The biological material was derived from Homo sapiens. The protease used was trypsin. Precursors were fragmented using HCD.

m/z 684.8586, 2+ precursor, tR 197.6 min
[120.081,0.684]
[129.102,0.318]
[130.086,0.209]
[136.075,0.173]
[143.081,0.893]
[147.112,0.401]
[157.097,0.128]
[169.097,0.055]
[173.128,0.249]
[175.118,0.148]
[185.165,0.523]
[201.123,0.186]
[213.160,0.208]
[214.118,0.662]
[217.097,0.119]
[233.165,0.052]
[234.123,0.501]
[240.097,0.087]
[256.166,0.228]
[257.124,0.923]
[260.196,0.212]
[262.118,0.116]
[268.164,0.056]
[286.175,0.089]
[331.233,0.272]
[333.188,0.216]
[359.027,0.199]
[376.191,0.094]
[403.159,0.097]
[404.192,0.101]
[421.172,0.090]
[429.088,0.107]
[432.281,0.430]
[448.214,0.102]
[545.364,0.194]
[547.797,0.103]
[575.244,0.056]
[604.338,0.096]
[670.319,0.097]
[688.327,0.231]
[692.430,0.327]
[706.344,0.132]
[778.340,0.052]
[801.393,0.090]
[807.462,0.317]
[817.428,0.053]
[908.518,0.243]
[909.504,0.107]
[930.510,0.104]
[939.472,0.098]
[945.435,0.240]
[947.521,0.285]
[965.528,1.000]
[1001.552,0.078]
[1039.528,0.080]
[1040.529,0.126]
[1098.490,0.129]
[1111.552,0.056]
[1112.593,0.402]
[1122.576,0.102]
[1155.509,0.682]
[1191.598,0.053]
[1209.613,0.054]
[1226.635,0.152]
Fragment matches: 147.112 -> y1 +K, 260.196 -> y2 +I, 331.233 -> y3 +A, 432.281 -> y4 +T, 545.364 -> y5 +L, 692.430 -> y6 +F, 807.462 -> y7 +D, 965.528 -> y9 +GT, 1112.593 -> y10 +F, 1226.635 -> y11 +N, 143.081 -> b1 +[Carbamyl]-V, 257.124 -> b2 +N, 404.192 -> b3 +F, 129.102 -> y1-H2O, 130.086 -> y1-NH3, 947.521 -> y9-H2O, 547.797 -> y10-H2O(2+), 1209.613 -> y11-NH3, 240.097 -> b2-NH3, 234.123 -> int NF-CO, 262.118 -> int NF, 268.164 -> int LTA-H2O, 286.175 -> int LTA, 421.172 -> int FGTD, 120.081 -> Imm-F
Interpretation: [Carbamyl]-VNFGTDFLTAIK
Match confidence: very high
Molecular formula: C63H97N15O19; Intensity explained: 56%; Bond coverage: 10 of 11; Protein: Tubulin-specific chaperone E (TBCE, Q15813); Residues: 75-86; Protein's organism: Homo sapiens; Observed mass: 1367.703 Da; Residues the ladder does not order: G4-T5